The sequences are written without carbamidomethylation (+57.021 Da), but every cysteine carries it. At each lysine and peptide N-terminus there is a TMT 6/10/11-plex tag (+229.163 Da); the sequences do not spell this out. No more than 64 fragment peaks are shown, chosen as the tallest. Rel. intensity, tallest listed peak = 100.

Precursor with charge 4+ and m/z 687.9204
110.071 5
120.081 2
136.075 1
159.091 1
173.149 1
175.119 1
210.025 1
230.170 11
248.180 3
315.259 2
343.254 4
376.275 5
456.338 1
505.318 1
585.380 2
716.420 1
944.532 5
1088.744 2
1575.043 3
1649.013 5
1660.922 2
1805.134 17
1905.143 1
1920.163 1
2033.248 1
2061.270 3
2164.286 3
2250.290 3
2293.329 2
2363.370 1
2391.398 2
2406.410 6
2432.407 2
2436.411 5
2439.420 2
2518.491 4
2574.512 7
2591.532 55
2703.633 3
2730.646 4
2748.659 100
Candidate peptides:
1) LLEMLDTEKELLKEK, confident, 99%
Modified residues: only the fixed ones
Formula: C113[13C]16H222N22[15N]4O35S
Intensity explained: 60%
Cleavages seen: 10 of 14
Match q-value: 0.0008
Protein match: Coiled-coil domain-containing protein 91 (CCDC91, Q7Z6B0)
Precursor neutral mass: 2747.652 Da
Order taken from the database: T7-E8, K9-E10, L11-K13
Peak labels: [(376.275, "y(1)+"), (505.318, "y(2)+"), (1088.744, "y(5)+"), (1575.043, "y(7)+"), (1805.134, "y(9)+"), (1920.163, "y(10)+"), (2033.248, "y(11)+"), (2164.286, "y(12)+"), (2293.329, "y(13)+"), (2406.410, "y(14)+"), (343.254, "b(1)+"), (456.338, "b(2)+"), (585.380, "b(3)+"), (716.420, "b(4)+"), (944.532, "b(6)+"), (1660.922, "b(10)+"), (315.259, "a(1)+"), (2748.659, "precursor+"), (230.170, "tag ion")]

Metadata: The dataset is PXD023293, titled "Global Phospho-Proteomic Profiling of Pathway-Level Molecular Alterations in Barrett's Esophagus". Taxon: Homo sapiens. Sample details: material: esophageal biopsy; multiplexed: Barrett's esophagus, paired adjacent normal and non-Barrett's control biopsies. Proteins were proteolysed with trypsin. Measurements were performed with Q Exactive HF-X as the instrument. Processing: isotope clusters collapsed and converted to charge 1; other peaks left as measured.